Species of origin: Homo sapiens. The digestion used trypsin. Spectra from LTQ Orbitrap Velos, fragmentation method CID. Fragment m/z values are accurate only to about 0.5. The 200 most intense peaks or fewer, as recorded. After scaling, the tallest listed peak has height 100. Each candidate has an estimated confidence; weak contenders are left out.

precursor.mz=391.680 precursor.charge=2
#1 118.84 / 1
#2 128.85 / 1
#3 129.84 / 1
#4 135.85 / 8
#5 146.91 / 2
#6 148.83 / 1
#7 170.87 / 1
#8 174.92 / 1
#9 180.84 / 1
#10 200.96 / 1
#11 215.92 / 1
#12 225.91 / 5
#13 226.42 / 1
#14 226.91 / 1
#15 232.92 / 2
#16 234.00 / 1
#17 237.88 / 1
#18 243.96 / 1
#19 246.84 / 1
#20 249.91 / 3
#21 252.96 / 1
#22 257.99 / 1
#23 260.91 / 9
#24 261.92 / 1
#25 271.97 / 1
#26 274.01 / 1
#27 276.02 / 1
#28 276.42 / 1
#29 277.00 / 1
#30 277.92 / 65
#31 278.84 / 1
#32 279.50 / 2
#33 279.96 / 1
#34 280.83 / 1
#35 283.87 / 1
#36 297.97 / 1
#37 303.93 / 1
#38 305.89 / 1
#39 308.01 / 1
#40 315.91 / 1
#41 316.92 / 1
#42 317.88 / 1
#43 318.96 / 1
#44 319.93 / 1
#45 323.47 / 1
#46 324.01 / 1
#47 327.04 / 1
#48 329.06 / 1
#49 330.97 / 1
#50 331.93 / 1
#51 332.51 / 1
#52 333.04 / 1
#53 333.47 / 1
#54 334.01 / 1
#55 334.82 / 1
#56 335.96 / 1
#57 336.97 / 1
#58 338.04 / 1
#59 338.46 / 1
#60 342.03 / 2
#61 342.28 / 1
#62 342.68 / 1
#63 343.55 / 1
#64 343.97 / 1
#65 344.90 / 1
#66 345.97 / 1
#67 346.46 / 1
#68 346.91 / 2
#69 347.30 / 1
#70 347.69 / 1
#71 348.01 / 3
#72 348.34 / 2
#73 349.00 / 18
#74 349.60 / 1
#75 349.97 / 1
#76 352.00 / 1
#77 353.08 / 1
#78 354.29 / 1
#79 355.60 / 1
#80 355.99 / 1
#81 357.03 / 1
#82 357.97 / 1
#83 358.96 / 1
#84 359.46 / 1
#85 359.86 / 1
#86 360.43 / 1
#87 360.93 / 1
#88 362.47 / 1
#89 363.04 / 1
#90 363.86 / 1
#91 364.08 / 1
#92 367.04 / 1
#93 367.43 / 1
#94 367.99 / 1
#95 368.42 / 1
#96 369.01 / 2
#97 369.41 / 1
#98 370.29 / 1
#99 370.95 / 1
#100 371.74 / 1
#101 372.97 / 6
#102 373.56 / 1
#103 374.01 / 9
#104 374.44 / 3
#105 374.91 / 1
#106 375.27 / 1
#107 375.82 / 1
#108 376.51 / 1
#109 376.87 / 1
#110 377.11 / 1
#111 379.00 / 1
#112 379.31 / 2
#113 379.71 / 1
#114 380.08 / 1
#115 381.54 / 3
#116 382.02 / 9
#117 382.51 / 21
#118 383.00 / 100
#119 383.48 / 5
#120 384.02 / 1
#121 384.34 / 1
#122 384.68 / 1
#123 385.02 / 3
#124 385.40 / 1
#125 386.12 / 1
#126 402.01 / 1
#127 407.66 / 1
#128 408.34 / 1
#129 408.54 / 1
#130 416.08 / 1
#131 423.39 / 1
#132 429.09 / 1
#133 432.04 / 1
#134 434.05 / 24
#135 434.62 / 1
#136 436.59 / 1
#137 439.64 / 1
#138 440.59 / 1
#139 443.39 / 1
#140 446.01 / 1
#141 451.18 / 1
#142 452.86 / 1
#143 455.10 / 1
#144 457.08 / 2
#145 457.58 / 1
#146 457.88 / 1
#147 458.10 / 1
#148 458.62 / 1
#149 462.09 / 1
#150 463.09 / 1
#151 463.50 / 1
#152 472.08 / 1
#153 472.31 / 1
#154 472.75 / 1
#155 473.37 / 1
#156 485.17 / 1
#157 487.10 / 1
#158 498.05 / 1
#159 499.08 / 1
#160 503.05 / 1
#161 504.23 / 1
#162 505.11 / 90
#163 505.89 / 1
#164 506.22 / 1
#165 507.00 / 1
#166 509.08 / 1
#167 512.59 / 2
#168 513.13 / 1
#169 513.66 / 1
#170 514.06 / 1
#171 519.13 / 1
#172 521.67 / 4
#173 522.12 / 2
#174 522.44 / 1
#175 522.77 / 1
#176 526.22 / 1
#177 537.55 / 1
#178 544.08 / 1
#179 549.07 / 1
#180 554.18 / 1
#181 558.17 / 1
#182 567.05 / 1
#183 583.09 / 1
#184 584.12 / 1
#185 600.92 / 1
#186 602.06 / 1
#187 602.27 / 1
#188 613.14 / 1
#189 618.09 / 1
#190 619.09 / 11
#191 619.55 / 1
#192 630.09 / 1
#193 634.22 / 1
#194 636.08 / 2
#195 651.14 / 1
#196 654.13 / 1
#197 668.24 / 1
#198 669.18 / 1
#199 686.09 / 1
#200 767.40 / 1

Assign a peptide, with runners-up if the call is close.
YNAPCSK
Match confidence: fairly high

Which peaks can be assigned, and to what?
383.00 -> precursor-H2O++ | 505.11 -> y5 | 277.92 -> b2 | 434.05 -> y4 | 349.00 -> b3 | 619.09 -> y6 or b6-NH3 | 260.91 -> b2-NH3 | 249.91 -> a2